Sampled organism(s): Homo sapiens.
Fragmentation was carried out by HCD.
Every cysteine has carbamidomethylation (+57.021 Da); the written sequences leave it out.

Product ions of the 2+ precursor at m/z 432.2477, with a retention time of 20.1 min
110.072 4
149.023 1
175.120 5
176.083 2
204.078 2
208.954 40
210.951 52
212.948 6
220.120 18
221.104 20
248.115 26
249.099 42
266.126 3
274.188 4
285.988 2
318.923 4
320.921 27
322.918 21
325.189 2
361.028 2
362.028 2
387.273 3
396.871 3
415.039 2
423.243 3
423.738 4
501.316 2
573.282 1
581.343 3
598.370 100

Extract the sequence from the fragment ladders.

The neutral mass calculated from the precursor m/z 432.2477 and charge 2+ is 862.481 Da.

y-ion ladder, read starting at the C-terminus, from H2O plus a proton (19.018):
y1 175.120: +156.102 = R
y2 274.188: +99.068 = V
y3 387.273: +113.085 = L/I
y4 501.316: +114.043 = N
y5 598.370: +97.054 = P
From the final y ion to the full peptide (MH+): 265.12 = a gap consistent with H + Q

These steps get as far as {265.12}PNLVR, leaving the gaps open. Mass does not tell L from I, so L stands for either.

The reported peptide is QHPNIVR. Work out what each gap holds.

265.12 Da is QH, whose residues add up to 265.117.
Calculated mass 862.477 Da; observed 862.481 Da.

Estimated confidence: very strong
Identified fragments:
mz,ion
110.072,immonium H
175.120,y1
248.115,b2-H2O
249.099,b2-NH3
266.126,b2
274.188,y2
325.189,int(PNI)
387.273,y3
423.243,precursor-H2O²⁺
423.738,precursor-NH3²⁺
501.316,y4
573.282,b5-NH3
581.343,y5-NH3
598.370,y5